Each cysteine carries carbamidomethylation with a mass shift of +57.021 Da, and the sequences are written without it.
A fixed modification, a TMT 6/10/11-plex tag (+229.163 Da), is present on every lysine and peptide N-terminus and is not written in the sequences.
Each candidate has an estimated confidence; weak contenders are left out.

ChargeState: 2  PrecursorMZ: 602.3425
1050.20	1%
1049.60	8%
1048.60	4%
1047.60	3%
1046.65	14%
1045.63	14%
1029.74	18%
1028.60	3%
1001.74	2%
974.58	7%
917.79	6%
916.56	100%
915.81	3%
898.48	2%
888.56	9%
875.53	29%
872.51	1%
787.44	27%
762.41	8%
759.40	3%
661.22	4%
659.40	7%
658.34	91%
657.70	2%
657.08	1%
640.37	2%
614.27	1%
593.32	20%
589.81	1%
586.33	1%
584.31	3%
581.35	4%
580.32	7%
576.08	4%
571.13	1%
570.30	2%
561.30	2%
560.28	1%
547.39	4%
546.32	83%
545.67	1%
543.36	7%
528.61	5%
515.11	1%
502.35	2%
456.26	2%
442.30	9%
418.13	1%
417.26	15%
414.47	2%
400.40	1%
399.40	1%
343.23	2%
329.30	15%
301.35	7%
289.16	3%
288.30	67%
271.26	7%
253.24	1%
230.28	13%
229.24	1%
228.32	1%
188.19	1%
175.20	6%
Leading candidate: VLTDEELR
ID confidence: 0.99
PTMs: only the fixed ones
Explained intensity: 80%
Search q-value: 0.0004
Precursor neutral mass: 1202.670 Da
Order not fixed by the main ion series: none
Marked peaks: 175.20 [y1 +R] | 288.30 [y2 +L] | 417.26 [y3 +E] | 546.32 [y4 +E] | 661.22 [y5 +D] | 762.41 [y6 +T] | 875.53 [y7 +L] | 329.30 [b1 +V] | 442.30 [b2 +L] | 543.36 [b3 +T] | 658.34 [b4 +D] | 787.44 [b5 +E] | 916.56 [b6 +E] | 1029.74 [b7 +L] | 271.26 [y2-17] | 898.48 [b6-18] | 301.35 [a1] | 759.40 [a5] | 888.56 [a6] | 593.32 [p-18^2] | 418.13 [y3 M+1] | 547.39 [y4 M+1] | 659.40 [b4 M+1]

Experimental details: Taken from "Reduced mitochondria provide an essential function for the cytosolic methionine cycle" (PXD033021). The sample analysed here came from Paratrimastix pyriformis. Experimental condition: material: cells; tmt channels: differential centrifugation subcellular fractions (LOPIT). The proteins underwent trypsin digestion. Instrument: Orbitrap Fusion, CID. The fragment scans are low resolution (about ±0.5 m/z).